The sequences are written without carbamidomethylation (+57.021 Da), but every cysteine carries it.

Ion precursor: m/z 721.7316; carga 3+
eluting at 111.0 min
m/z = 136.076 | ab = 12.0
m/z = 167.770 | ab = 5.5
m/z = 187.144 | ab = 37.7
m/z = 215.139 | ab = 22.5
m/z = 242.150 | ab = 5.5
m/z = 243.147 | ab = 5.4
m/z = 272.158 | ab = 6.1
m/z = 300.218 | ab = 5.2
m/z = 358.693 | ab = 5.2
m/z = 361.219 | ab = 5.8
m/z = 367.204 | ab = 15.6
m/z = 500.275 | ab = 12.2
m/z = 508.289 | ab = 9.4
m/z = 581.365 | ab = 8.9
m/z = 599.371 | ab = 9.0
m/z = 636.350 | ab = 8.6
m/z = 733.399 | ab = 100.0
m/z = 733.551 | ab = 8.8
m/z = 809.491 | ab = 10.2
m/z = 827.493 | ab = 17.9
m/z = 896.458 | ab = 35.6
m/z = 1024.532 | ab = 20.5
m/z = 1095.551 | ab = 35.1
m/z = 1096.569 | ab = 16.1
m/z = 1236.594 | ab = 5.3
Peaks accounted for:
y3 +VSR	361.219
y4 +F	508.289
y5 +Q	636.350
y6 +P	733.399
y6^2	367.204
y7 +Y	896.458
y8 +Q	1024.532
y9 +A	1095.551
b2 +TL	215.139
b6	599.371
b8 +LD	827.493
y6-NH3^2	358.693
b6-H2O	581.365
b8-H2O	809.491
a2	187.144
LQ internal	242.150
LTG internal	272.158
Y immonium	136.076
Rank 1: TLLTGLLDLQAQYPQFVSR, 99%
Modifications: none | Elemental formula: C99H159N25O29 | Mass error: -0.3 ppm | Share of listed intensity explained: 86% | Cleavages seen: 10 of 18 | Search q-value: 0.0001 | Species: Rattus norvegicus

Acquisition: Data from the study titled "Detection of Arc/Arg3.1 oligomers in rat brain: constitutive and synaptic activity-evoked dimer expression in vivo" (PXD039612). The analysed material came from Rattus norvegicus. Protease used: trypsin. Recorded with HCD fragmentation (instrument: Orbitrap Exploris 480).